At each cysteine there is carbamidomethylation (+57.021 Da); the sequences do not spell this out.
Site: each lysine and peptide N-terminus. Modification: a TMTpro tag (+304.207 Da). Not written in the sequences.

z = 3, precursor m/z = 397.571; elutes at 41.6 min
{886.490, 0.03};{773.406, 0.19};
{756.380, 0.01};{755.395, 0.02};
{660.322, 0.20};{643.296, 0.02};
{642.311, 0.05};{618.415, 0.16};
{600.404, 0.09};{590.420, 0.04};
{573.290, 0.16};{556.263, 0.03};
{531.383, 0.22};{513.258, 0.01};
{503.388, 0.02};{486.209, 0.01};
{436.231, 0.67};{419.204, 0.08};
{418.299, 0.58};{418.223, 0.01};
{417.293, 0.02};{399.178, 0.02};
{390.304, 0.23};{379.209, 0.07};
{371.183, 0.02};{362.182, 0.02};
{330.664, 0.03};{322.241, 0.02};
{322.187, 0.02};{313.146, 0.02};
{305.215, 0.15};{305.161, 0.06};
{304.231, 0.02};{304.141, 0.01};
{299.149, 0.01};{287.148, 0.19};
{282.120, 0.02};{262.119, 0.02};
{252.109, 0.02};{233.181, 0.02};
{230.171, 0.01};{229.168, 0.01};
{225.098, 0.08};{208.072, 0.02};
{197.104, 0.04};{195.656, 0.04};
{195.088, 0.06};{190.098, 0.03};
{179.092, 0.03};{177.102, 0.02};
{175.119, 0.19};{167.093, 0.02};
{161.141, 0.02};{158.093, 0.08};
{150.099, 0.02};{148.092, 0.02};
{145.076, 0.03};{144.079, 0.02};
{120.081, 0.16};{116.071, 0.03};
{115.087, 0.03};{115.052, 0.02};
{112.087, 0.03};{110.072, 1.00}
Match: ILSHGGFR
Estimated confidence: very high
Modified residues: only the fixed ones | Formula: C48[13C]7H88N14[15N]2O13 | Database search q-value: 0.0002 | From protein: Interleukin enhancer-binding factor 2 (ILF2, Q12905) | Species: Homo sapiens | Measured neutral mass: 1189.691 Da
Peak assignments: 110.072 imm H, 112.087 imm R-NH3, 120.081 imm F, 158.093 y1-NH3, 167.093 int(HG-CO), 175.119 y1, 195.088 int(HG), 197.104 int(SH-CO), 225.098 int(SH), 252.109 int(HGG), 262.119 int(GGF), 282.120 int(SHG), 287.148 y5++, 305.161 y2-NH3, 305.215 cleaved tag, 322.187 y2, 330.664 y6++, 362.182 y3-NH3, 379.209 y3, 390.304 a1, 399.178 int(HGGF), 418.223 y4-H2O, 418.299 b1, 419.204 y4-NH3, 436.231 y4, 503.388 a2, 531.383 b2, 556.263 y5-NH3, 573.290 y5, 590.420 a3, 600.404 b3-H2O, 618.415 b3, 642.311 y6-H2O, 643.296 y6-NH3, 660.322 y6, 755.395 y7-H2O, 756.380 y7-NH3, 773.406 y7

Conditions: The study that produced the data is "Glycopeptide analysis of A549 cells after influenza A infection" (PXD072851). Proteins were subjected to digestion with trypsin. The method of fragmentation was HCD.